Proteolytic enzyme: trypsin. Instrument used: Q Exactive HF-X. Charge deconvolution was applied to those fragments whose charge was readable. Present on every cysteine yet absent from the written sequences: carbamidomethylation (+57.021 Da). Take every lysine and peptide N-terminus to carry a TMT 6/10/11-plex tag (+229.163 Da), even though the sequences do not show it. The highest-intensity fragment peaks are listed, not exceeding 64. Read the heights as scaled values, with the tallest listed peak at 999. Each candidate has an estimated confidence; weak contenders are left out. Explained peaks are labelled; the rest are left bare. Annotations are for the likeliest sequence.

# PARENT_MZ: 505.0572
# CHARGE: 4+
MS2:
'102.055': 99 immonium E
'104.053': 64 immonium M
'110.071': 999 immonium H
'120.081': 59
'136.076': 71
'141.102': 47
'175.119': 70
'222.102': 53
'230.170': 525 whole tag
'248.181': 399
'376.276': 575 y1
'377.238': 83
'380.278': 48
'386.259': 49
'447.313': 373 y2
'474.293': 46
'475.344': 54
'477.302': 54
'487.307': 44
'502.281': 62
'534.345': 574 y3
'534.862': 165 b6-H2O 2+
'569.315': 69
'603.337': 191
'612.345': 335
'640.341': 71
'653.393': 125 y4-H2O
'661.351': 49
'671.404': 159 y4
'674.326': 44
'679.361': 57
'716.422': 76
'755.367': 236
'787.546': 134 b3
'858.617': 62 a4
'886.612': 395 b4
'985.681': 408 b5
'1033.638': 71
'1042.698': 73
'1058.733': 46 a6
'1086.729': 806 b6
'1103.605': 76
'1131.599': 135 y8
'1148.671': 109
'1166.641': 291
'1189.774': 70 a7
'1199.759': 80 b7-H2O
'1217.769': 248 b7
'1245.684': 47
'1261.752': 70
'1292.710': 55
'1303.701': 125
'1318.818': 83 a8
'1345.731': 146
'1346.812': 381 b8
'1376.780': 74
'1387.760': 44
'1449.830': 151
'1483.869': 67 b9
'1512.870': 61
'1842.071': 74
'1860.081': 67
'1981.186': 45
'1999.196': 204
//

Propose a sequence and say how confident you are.
1. TKVVVTMEHSAK (99%)

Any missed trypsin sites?
1, on the C-terminal side of K2.

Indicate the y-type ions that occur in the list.
y1, y2, y3, y4 and y8.

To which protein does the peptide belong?
Succinyl-CoA:3-ketoacid coenzyme A transferase 1, mitochondrial (OXCT1, P55809), residues 435 to 446.